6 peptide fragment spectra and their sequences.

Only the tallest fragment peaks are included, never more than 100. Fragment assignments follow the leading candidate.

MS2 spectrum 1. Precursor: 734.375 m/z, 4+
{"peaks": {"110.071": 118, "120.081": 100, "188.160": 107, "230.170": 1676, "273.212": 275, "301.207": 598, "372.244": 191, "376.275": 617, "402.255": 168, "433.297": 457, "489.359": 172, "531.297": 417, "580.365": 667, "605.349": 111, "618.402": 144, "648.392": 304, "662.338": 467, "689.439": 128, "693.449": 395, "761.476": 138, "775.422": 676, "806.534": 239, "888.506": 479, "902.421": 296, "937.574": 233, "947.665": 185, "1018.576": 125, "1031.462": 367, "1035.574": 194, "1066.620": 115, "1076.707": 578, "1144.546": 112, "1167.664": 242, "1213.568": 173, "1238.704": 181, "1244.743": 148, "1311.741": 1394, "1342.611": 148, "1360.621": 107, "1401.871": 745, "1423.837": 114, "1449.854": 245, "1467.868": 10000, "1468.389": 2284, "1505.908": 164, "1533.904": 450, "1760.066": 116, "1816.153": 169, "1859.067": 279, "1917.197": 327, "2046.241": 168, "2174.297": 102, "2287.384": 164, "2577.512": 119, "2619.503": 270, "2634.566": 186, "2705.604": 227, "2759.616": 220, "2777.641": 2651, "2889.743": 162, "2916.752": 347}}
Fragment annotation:
mz,ion
376.275,y1 +K[TMT6plex]
489.359,y2 +L
618.402,y3 +E
689.439,y4 +A
902.421,b6
1031.462,b7 +E
1144.546,b8 +L
1360.621,b10 +SE
1213.568,b9-H2O
1342.611,b10-H2O
110.071,immonium H
120.081,immonium F
230.170,cleaved tag
Peptide call: [TMT6plex]-HSGFEDELSEVLENQSSQAELK[TMT6plex], probability 0.90

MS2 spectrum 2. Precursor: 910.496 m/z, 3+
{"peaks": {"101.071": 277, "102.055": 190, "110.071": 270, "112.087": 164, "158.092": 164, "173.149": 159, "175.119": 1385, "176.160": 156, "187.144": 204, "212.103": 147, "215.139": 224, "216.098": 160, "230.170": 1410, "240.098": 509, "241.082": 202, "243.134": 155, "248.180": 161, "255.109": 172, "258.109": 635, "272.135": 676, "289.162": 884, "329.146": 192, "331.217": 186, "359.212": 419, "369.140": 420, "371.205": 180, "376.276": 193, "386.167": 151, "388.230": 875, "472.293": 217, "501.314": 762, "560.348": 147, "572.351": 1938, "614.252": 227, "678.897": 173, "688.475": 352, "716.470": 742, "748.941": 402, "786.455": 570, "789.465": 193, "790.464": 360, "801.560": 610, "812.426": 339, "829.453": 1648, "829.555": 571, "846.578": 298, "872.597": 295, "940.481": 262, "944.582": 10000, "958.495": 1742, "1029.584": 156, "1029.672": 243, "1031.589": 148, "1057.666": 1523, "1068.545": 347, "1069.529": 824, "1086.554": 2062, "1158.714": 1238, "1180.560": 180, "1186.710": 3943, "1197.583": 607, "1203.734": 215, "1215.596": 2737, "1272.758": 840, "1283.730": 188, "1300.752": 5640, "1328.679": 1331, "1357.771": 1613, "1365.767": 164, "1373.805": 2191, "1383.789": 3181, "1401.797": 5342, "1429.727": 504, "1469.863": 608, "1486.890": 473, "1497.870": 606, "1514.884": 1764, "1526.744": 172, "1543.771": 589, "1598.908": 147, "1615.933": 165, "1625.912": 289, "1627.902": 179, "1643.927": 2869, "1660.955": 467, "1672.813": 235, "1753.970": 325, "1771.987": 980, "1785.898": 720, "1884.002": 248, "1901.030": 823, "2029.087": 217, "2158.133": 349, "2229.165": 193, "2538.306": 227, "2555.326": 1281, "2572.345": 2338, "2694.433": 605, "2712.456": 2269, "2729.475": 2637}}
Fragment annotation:
mz,ion
175.119,y1 +R
289.162,y2 +N
388.230,y3 +V
501.314,y4 +L
572.351,y5 +A
829.453,y7 +QE
958.495,y8 +E
1086.554,y9 +Q
1215.596,y10 +E
1328.679,y11 +L
1429.727,y12 +T
1543.771,y13 +N
1672.813,y14 +E
1785.898,y15 +L
359.212,b1 +[TMT6plex]-E
716.470,b2 +K[TMT6plex]
829.555,b3 +I
944.582,b4 +D
1057.666,b5 +L
1186.710,b6 +E
1300.752,b7 +N
1401.797,b8 +T
1514.884,b9 +L
1643.927,b10 +E
1771.987,b11 +Q
1901.030,b12 +E
2029.087,b13 +Q
2158.133,b14 +E
2229.165,b15 +A
158.092,y1-NH3
272.135,y2-NH3
371.205,y3-NH3
812.426,y7-NH3
940.481,y8-H2O
1068.545,y9-H2O
1069.529,y9-NH3
1197.583,y10-H2O
1526.744,y13-NH3
1283.730,b7-NH3
1383.789,b8-H2O
1497.870,b9-NH3
748.941,b9-H2O^2
1625.912,b10-H2O
1753.970,b11-H2O
1884.002,b12-NH3
331.217,a1
688.475,a2
801.560,a3
1029.672,a5
1158.714,a6
1272.758,a7
1373.805,a8
1486.890,a9
1615.933,a10
2729.475,precursor
187.144,TL-CO internal
215.139,TL internal
216.098,NT internal
240.098,EQ-H2O internal
243.134,LE internal
258.109,EQ internal
329.146,QEA internal
386.167,QEQ internal
101.071,immonium Q
102.055,immonium E
112.087,immonium R-NH3
230.170,cleaved tag
Peptide call: [TMT6plex]-EK[TMT6plex]IDLENTLEQEQEALVNR, probability 0.99

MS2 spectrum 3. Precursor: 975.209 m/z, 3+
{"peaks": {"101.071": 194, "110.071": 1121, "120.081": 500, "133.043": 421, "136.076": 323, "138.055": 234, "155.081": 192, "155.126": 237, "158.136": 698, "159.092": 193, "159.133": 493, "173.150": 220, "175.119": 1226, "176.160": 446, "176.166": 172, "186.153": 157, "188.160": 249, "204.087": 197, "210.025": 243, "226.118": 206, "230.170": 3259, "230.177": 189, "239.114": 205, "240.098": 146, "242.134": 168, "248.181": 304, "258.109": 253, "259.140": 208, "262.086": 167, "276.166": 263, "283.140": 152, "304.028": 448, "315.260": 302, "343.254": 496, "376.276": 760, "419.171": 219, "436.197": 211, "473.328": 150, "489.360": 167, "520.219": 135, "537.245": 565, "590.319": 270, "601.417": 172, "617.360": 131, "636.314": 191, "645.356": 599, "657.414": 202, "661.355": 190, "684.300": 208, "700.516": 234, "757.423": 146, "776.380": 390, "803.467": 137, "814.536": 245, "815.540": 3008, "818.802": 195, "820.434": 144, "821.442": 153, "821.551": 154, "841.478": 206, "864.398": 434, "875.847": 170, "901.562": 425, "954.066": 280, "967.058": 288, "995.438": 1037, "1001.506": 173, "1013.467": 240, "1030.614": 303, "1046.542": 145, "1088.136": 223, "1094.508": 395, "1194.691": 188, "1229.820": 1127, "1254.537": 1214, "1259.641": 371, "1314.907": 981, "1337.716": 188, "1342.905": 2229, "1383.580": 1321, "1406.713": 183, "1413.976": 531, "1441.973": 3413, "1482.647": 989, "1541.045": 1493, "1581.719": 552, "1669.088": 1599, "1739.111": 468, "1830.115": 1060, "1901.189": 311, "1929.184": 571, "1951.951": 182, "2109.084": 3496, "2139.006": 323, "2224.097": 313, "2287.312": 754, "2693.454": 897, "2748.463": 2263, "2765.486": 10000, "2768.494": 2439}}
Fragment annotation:
mz,ion
175.119,y1 +R
276.166,y2 +T
436.197,y3 +C[Carbamidomethyl]
537.245,y4 +T
636.314,y5 +V
864.398,y7 +NN
995.438,y8 +M
1094.508,y9 +V
1254.537,y10 +C[Carbamidomethyl]
1383.580,y11 +E
1482.647,y12 +V
1581.719,y13 +V
2109.084,y16 +GK[TMT6plex]L
2224.097,y17 +D
343.254,b1 +[TMT6plex]-L
700.516,b2 +K[TMT6plex]
815.540,b3 +D
1229.820,b5 +GK[TMT6plex]
1342.905,b6 +L
1441.973,b7 +V
1541.045,b8 +V
1830.115,b10 +EC[Carbamidomethyl]
1929.184,b11 +V
1030.614,b12^2 +M
259.140,y2-NH3
419.171,y3-NH3
520.219,y4-NH3
315.260,a1
1314.907,a6
1413.976,a7
1901.189,a11
262.086,TC[Carbamidomethyl] internal
133.043,immonium C(cam)
230.170,cleaved tag
Peptide call: [TMT6plex]-LK[TMT6plex]DGK[TMT6plex]LVVEC[Carbamidomethyl]VMNNVTC[Carbamidomethyl]TR, probability 0.99

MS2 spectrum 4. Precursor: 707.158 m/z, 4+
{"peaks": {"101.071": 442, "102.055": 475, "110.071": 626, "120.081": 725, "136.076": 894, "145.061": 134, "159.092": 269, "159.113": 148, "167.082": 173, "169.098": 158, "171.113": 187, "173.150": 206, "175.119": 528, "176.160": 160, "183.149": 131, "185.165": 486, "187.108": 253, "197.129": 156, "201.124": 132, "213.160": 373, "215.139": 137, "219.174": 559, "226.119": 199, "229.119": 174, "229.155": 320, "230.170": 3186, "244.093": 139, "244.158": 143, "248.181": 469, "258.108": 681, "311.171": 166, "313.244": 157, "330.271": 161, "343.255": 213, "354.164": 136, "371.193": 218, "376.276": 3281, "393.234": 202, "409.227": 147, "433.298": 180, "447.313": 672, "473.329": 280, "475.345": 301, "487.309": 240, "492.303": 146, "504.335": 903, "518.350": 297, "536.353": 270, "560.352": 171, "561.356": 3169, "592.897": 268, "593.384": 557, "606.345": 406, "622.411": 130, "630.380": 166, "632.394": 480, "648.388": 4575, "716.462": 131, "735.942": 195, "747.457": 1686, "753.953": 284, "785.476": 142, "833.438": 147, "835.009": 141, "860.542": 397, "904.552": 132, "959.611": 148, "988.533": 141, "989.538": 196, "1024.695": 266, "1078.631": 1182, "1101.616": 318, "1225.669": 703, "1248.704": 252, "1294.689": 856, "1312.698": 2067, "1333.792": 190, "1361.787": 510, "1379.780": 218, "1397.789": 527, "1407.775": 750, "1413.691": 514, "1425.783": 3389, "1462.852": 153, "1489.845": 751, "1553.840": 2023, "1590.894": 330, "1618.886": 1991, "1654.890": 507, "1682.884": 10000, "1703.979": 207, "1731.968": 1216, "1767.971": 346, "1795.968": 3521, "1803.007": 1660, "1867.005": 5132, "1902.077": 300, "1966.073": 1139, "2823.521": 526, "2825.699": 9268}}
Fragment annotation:
mz,ion
376.276,y1 +K[TMT6plex]
504.335,y2 +Q
561.356,y3 +G
648.388,y4 +S
747.457,y5 +V
860.542,y6 +L
959.611,y7 +V
393.234,b1 +[TMT6plex]-Y
492.303,b2 +V
606.345,b3 +N
1078.631,b5 +K[TMT6plex]D
1225.669,b6 +M[Oxidation]
1312.698,b7 +S
1425.783,b8 +I
1553.840,b9 +Q
1682.884,b10 +E
1795.968,b11 +L
1867.005,b12 +A
1966.073,b13 +V
487.309,y2-NH3
244.158,y2-NH3^2
630.380,y4-H2O
1248.704,b7-CH4SO
1294.689,b7-H2O
1361.787,b8-CH4SO
1407.775,b8-H2O
1489.845,b9-CH4SO
1618.886,b10-CH4SO
833.438,b10-NH3^2
1731.968,b11-CH4SO
1803.007,b12-CH4SO
1902.077,b13-CH4SO
1397.789,a8
1654.890,a10
1767.971,a11
145.061,SG internal
159.113,VS-CO internal
169.098,VS-H2O internal
171.113,AV internal
185.165,VL-CO internal
187.108,VS internal
201.124,SI internal
213.160,VL internal
258.108,QE internal
371.193,IQE internal
101.071,immonium Q
102.055,immonium E
136.076,immonium Y
230.170,cleaved tag
Peptide call: [TMT6plex]-YVNK[TMT6plex]DM[Oxidation]SIQELAVLVSGQK[TMT6plex], probability 0.99

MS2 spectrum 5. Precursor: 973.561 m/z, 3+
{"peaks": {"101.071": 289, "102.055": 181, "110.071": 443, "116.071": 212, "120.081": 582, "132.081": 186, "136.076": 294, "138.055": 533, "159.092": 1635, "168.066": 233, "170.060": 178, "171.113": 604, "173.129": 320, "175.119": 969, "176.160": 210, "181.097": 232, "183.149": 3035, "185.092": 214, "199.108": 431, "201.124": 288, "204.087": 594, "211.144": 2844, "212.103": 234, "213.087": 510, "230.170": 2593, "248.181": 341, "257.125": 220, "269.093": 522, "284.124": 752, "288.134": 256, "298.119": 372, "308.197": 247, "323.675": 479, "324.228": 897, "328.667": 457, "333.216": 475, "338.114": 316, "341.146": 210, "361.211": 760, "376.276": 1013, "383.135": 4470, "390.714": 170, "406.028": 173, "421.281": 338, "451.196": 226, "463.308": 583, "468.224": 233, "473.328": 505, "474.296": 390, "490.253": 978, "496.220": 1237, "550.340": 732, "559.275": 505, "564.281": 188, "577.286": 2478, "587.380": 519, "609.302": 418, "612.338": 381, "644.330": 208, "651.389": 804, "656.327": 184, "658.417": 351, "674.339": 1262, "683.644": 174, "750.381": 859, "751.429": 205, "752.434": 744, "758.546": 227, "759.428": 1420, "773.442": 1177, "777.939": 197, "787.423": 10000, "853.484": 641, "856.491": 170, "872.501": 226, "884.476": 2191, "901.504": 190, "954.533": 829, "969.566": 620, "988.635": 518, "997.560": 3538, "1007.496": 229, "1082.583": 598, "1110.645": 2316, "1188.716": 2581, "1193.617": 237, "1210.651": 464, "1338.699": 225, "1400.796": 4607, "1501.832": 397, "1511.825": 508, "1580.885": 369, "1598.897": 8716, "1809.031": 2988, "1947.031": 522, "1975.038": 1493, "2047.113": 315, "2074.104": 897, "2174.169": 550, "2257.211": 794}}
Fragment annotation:
mz,ion
175.119,y1 +R
758.546,y4 +K[TMT6plex]LI
988.635,y6 +TE
1188.716,y8 +AE
1400.796,y10 +PD
1501.832,y11 +T
751.429,y11^2
1598.897,y12 +P
856.491,y13^2 +L
1809.031,y14 +P
361.211,b1 +[TMT6plex]-M
490.253,b2 +E
577.286,b3 +S
674.339,b4 +P
787.423,b5 +I
884.476,b6 +P
997.560,b7 +I
1110.645,b8 +L
550.340,y7-H2O^2
1580.885,y12-H2O
559.275,b3-H2O
656.327,b4-H2O
333.216,a1
759.428,a5
969.566,a7
171.113,PT-CO internal
181.097,PT-H2O internal
183.149,PI-CO internal
185.092,SP internal
199.108,PT internal
211.144,PI internal
213.087,PD internal
284.124,PDA internal
308.197,PIP internal
324.228,IPI internal
421.281,PIPI internal
102.055,immonium E
230.170,cleaved tag
Peptide call: [TMT6plex]-MESPIPILPLPTPDAETEK[TMT6plex]LIR, probability 0.99

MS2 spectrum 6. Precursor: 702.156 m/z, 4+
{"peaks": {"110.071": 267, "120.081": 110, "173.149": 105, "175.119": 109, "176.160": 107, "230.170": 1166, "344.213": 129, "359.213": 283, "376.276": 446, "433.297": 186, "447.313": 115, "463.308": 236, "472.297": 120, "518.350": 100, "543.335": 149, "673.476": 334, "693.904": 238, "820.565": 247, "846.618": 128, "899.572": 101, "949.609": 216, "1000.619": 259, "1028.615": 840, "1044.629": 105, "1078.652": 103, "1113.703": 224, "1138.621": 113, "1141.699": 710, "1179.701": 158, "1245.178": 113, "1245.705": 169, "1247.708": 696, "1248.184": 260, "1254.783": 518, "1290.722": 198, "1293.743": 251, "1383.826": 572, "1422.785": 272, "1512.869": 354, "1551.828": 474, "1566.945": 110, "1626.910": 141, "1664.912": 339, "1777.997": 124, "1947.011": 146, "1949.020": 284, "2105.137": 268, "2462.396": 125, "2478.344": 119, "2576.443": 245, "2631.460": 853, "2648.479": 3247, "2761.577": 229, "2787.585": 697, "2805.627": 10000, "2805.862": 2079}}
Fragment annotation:
mz,ion
376.276,y1 +K[TMT6plex]
463.308,y2 +S
820.565,y3 +K[TMT6plex]
949.609,y4 +E
1078.652,y5 +E
1179.701,y6 +T
1293.743,y7 +N
1422.785,y8 +E
1551.828,y9 +E
1664.912,y10 +L
1777.997,y11 +L
2105.137,y14 +PTE
2462.396,y15 +K[TMT6plex]
344.213,b1 +[TMT6plex]-N
899.572,b4 +K[TMT6plex]PT
1028.615,b5 +E
1141.699,b6 +L
1254.783,b7 +L
1383.826,b8 +E
1512.869,b9 +E
1626.910,b10 +N
673.476,a2
1000.619,a5
1113.703,a6
230.170,cleaved tag
Peptide call: [TMT6plex]-NK[TMT6plex]PTELLEENTEEK[TMT6plex]SK[TMT6plex], probability 0.99

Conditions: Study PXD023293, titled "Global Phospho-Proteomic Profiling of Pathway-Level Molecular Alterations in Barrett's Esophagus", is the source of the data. Sample: Homo sapiens. The sample was digested using trypsin. MS/MS acquired on Q Exactive HF-X. Processing: isotope clusters collapsed and converted to charge 1; other peaks left as measured.